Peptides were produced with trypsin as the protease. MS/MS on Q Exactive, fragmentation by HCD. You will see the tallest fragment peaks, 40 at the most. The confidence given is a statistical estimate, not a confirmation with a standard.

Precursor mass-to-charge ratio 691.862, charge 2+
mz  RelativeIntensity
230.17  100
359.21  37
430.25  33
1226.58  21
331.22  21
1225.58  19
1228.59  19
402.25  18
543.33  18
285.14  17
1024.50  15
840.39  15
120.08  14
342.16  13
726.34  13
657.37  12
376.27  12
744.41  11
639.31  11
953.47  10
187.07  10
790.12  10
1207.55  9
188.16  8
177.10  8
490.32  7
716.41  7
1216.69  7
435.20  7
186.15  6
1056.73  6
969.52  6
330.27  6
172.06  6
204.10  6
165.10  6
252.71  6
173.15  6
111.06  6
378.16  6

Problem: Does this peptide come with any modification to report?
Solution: Yes, it carries a TMT 6/10/11-plex tag on the N-terminus, methylthio (MMTS) blocking on C6 and a TMT 6/10/11-plex tag on K8.

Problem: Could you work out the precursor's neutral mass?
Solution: 1381.709 Da; that is (m/z − 1.00728) times 2.

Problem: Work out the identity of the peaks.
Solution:
* 230.17 = cleaved tag
* 359.21 = b1
* 430.25 = b2
* 331.22 = a1
* 402.25 = a2
* 543.33 = b3
* 1024.50 = y7
* 840.39 = y5
* 726.34 = y4
* 657.37 = b4
* 376.27 = y1
* 744.41 = b5
* 639.31 = y3
* 953.47 = y6
* 490.32 = y2
* 716.41 = a5

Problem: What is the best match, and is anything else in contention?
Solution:
1. (+229.16)-EALNSC(+45.99)NK(+229.16) (firm)